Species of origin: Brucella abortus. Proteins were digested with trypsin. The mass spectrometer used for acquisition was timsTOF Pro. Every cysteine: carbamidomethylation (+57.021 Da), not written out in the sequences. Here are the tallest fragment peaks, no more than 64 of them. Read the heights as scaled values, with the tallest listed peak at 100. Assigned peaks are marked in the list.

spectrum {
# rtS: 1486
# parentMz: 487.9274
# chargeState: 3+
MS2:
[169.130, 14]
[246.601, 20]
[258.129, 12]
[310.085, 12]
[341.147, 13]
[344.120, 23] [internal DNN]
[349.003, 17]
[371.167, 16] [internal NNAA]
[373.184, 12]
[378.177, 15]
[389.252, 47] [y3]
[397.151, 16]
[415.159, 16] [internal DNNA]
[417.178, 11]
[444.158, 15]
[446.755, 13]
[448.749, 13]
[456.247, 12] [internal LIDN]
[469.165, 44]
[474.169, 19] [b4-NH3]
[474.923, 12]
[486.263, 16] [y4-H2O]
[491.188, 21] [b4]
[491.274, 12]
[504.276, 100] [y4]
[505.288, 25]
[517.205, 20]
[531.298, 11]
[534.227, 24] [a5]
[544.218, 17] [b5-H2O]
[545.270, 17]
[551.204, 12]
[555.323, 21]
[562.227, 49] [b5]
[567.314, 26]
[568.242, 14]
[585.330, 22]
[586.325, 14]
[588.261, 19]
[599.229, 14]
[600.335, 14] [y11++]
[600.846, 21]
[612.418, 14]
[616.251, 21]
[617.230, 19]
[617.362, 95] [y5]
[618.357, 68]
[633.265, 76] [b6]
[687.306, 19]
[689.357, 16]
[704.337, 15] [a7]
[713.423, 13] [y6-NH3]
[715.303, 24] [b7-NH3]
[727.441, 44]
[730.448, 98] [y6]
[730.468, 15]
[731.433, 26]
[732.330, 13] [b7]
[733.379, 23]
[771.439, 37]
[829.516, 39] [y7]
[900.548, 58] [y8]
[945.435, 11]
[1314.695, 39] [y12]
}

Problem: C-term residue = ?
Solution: That is lysine (K).

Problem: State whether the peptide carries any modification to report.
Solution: Nope.

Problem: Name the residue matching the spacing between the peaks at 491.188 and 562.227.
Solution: Gap 71.039: alanine (A), residue mass 71.037.

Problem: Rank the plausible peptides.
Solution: FDNNAAVLIDNKK
How sure: 99%
Alternatives: none found

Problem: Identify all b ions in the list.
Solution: b4, b5, b6 and b7.

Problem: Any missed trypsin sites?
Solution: Cleavage was missed after K12, for a total of 1.